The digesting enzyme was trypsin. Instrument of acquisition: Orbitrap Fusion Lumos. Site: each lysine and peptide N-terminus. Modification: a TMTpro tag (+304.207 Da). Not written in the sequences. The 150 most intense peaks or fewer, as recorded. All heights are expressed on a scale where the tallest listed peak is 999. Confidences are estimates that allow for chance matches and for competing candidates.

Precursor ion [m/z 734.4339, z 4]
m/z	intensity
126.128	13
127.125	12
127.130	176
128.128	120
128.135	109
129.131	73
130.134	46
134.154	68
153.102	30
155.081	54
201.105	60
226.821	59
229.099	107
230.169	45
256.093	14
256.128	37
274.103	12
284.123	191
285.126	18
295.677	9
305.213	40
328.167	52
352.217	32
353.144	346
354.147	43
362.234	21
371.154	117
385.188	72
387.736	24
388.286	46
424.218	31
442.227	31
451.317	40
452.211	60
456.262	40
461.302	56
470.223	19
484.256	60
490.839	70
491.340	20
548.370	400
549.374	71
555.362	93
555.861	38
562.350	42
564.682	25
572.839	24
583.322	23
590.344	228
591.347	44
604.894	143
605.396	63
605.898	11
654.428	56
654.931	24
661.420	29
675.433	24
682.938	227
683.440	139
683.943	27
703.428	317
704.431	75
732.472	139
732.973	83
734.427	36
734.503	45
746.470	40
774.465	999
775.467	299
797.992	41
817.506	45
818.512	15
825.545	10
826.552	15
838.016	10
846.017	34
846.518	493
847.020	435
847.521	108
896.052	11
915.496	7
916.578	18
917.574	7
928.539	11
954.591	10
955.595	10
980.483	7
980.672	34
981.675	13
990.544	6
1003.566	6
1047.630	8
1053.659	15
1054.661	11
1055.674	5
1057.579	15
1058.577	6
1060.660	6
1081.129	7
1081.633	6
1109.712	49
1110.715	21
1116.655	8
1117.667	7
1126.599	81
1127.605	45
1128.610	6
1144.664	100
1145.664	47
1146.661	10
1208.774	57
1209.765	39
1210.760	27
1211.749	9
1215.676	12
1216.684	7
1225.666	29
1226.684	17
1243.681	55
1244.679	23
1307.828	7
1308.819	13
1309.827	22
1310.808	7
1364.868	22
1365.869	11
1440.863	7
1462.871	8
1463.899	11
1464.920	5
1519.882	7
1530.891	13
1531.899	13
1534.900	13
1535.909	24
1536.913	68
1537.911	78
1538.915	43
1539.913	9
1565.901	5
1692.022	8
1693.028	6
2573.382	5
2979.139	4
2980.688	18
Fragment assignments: 126.128 (tag reporter), 127.125 (tag reporter), 127.130 (tag reporter), 128.128 (tag reporter), 128.135 (tag reporter), 129.131 (tag reporter), 130.134 (tag reporter), 134.154 (tag reporter), 155.081 (internal PG), 201.105 (internal PM-CO), 229.099 (internal PM), 256.093 (internal GES-H2O), 274.103 (internal GES), 284.123 (internal PGE), 285.126 (internal PGE isotope), 305.213 (cleaved tag), 328.167 (internal VPM), 362.234 (b1), 371.154 (internal PGES), 385.188 (internal PMVG), 451.317 (y1), 461.302 (b2), 470.223 (internal PGESV), 484.256 (internal PMVGV), 490.839 (y3 2+), 491.340 (y3 2+ isotope), 548.370 (y2), 549.374 (y2 isotope), 555.362 (y4 2+), 555.861 (y4 2+ isotope), 562.350 (a3), 564.682 (y10 3+), 583.322 (internal PMVGVV), 590.344 (b3), 591.347 (b3 isotope), 604.894 (y5 2+), 605.396 (y5 2+ isotope), 605.898 (y5 2+ 2nd isotope), 654.428 (y6 2+), 654.931 (y6 2+ isotope), 661.420 (internal VEK), 675.433 (a4), 682.938 (y7 2+), 683.440 (y7 2+ isotope), 683.943 (y7 2+ 2nd isotope), 703.428 (b4), 704.431 (b4 isotope), 732.472 (y8 2+), 732.973 (y8 2+ isotope), 734.427 (parent 4+), 746.470 (a5), 774.465 (b5), 775.467 (b5 isotope), 797.992 (y9 2+), 846.518 (y10 2+), 847.020 (y10 2+ isotope), 847.521 (y10 2+ 2nd isotope), 896.052 (y11 2+), 928.539 (b7), 980.672 (y3), 981.675 (y3 isotope), 1057.579 (b8), 1058.577 (b8 isotope), 1081.129 (y15 2+), 1081.633 (y15 2+ isotope), 1109.712 (y4), 1110.715 (y4 isotope), 1126.599 (b9-H2O), 1127.605 (b9-H2O isotope), 1128.610 (b9-H2O 2nd isotope), 1208.774 (y5), 1225.666 (b10-H2O), 1243.681 (b10), 1244.679 (b10 isotope), 1364.868 (y7), 1365.869 (y7 isotope), 1692.022 (y10), 1693.028 (y10 isotope)
Best match: GVELAPGESVPMVGVVEKPK (almost certain)
Molecular formula: C114[13C]21H227N25[15N]6O37S
Calculated mass: 2933.7082 Da
Backbone bonds with an ion: 18 of 19
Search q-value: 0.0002
Residues the ladder does not order: P6-G7